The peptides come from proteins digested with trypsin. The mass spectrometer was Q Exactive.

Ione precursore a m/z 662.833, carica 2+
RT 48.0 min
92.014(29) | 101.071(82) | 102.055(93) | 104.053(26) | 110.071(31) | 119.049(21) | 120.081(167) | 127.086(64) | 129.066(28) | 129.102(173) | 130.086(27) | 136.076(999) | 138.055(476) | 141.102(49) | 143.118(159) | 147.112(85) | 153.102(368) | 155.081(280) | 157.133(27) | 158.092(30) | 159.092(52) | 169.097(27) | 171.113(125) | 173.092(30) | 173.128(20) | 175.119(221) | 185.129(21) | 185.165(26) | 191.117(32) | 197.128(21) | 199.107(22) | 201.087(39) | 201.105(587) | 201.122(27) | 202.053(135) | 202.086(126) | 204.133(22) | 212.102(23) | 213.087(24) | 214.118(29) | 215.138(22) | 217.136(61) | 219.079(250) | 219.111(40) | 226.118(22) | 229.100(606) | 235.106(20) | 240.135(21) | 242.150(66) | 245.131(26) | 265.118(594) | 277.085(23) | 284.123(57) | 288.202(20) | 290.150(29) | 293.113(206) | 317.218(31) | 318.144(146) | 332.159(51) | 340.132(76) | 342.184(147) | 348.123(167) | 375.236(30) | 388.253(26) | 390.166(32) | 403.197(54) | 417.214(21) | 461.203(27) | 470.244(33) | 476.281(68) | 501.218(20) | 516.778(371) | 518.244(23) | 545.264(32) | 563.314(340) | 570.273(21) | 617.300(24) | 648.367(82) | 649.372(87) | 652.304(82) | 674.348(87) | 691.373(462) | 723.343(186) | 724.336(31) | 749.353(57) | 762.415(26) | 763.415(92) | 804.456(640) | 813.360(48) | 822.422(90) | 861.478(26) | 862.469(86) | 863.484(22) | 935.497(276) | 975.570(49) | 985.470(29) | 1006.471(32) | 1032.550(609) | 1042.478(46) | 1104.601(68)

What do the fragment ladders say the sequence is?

Precursor (2+) at m/z 662.833: neutral mass 1323.651 Da.

y ladder, starting at 19.018 for water plus a proton, read from the C-terminus:
y1 175.119: +156.101 = R
y2 288.202: +113.083 = L/I
y3 375.236: +87.034 = S
y4 476.281: +101.045 = T
y5 563.314: +87.033 = S
y6 691.373: +128.059 = Q
y7 804.456: +113.083 = L/I
y8 935.497: +131.041 = M
y9 1032.550: +97.053 = P
Remainder from the last y ion to MH+: 292.11 = a gap that could be E + Y

Here is the b series, read from the N-terminus and starting from a proton (1.007):
b2 293.113: +292.106 = a gap that could be E + Y
b3 390.166: +97.053 = P

That gives [292.106]PMLQSTSLR; these steps do not settle the rest. I and L are not distinguished.

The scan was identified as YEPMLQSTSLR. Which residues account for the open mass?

- YE: calculated 292.106, observed 292.106
The peptide's calculated mass is 1323.649 Da.

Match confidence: almost certain, 99%
Ion assignments:
  101.07 Q immonium
  102.06 E immonium
  104.05 M immonium
  136.08 Y immonium
  158.09 y1-NH3
  173.13 int SL-CO
  175.12 y1
  201.11 int PM-CO
  201.12 int SL
  217.14 int ML-CO
  229.10 int PM
  242.15 int LQ
  245.13 int ML
  265.12 a2
  288.20 y2
  293.11 b2
  342.18 int PML
  375.24 y3
  390.17 b3
  470.24 int PMLQ
  476.28 y4
  516.78 y9^2+
  563.31 y5
  674.35 y6-NH3
  691.37 y6
  804.46 y7
  935.50 y8
  1032.55 y9
Apparently also in the isolation window: AM[Oxidation]ELVNPYAAVK (2+, m/z 661.34): y1 147.11, b2 219.08, y3 317.22, b3 348.12, y4 388.25, b4 461.20, y6 648.37, y7 762.42, y8 861.48